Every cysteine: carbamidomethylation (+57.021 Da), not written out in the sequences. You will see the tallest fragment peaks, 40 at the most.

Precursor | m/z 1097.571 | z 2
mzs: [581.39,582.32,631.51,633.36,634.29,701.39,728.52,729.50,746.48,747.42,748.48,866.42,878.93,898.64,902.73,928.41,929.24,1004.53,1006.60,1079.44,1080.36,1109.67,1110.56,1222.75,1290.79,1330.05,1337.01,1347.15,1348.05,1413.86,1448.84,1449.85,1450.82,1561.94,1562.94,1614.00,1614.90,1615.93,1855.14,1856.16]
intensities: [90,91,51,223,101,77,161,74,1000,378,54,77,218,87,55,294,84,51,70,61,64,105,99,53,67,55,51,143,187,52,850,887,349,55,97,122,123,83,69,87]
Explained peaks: 581.39 y6 | 866.42 y9 | 1222.75 y13 | 1448.84 y15 | 1561.94 y16 | 633.36 b6 | 746.48 b7 | 1614.00 b16 | 1855.14 b19 | 728.52 b7-18 | 634.29 b6 13C | 729.50 b7-18 13C | 747.42 b7 13C | 1449.85 y15 13C | 1614.90 b16 13C | 1856.16 b19 13C
Hits:
* DFSGLLIPEGSLVDAVAAVSSF: 90%
Modified residues: none | Chemical formula: C100H156N22O33 | Intensity explained: 63% | Bond coverage: 6 of 21 | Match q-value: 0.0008 | Taxon: Cutibacterium granulosum | Precursor neutral mass: 2193.127 Da

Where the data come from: Organism(s): Cutibacterium granulosum DSM 20700. Proteolysis was carried out with trypsin. MS instrument: Orbitrap Fusion Lumos | fragmentation: CID. Fragment m/z values are accurate only to about 0.5.